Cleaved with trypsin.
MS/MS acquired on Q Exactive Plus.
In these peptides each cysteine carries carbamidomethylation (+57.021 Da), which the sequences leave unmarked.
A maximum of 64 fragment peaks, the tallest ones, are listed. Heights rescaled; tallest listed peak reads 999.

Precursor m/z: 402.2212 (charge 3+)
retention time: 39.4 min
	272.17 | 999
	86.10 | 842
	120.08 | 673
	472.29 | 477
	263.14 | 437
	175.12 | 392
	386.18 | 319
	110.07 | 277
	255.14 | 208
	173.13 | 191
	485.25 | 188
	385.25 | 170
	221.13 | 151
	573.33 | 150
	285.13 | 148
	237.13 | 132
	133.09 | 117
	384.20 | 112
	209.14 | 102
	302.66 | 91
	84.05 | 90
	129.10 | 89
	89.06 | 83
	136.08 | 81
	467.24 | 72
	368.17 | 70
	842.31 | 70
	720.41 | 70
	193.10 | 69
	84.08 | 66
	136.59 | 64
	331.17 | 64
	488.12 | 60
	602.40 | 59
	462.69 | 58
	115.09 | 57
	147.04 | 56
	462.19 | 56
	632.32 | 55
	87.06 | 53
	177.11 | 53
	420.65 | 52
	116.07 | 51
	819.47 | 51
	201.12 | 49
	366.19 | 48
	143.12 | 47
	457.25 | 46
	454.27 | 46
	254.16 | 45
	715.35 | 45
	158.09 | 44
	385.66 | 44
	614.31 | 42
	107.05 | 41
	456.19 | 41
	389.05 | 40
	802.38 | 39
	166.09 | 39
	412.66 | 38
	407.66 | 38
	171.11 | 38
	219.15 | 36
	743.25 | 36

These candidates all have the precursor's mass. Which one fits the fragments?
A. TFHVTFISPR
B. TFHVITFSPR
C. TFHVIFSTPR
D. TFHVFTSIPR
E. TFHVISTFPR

TFHVFTSIPR (D). The matched b and y ions number 9 for A, 8 for B, 8 for C, 12 for D and 8 for E.

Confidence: 0.99
Annotated peaks: Imm-L/I at 86.10 | Imm-H at 110.07 | Imm-F at 120.08 | y2²⁺ at 136.59 | y1-NH3 at 158.09 | SI-CO internal at 173.13 | y1 at 175.12 | SI internal at 201.12 | HV-CO internal at 209.14 | a2 at 221.13 | HV internal at 237.13 | y2-H2O at 254.16 | y2-NH3 at 255.14 | y2 at 272.17 | FH internal at 285.13 | b3-H2O at 368.17 | FHV internal at 384.20 | y3 at 385.25 | b3 at 386.18 | a4 at 457.25 | b8²⁺ at 467.24 | y4 at 472.29 | b4 at 485.25 | y5 at 573.33 | b5-H2O at 614.31 | b5 at 632.32 | b6-H2O at 715.35 | y6 at 720.41 | b7-H2O at 802.38 | y7 at 819.47